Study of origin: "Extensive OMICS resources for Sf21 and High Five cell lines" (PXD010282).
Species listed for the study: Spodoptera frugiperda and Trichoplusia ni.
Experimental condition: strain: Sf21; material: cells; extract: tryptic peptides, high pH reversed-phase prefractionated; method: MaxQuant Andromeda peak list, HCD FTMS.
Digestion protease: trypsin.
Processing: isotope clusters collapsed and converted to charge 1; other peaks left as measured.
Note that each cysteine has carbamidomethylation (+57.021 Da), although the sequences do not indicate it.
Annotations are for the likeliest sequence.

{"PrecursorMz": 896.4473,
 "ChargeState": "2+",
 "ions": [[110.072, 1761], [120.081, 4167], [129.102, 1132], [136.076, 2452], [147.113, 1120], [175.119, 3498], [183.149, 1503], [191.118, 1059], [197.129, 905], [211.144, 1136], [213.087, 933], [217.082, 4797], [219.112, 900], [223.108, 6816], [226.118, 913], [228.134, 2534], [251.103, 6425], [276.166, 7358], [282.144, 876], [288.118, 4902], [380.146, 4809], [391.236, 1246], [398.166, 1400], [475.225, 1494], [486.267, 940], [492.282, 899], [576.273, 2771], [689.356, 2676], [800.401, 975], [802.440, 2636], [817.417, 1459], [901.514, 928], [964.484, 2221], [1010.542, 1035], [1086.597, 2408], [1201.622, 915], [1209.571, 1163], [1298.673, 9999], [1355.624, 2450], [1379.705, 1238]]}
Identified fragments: y1 +K = 147.113; y3 +PF = 391.236; y4 +T = 492.282; b3 +GGL = 228.134; y1-H2O = 129.102; y6-NH3 = 689.356; y7-NH3 = 802.440; imm F = 120.081
Assignment: GGLVAADEMEIVDTPFK - more likely than not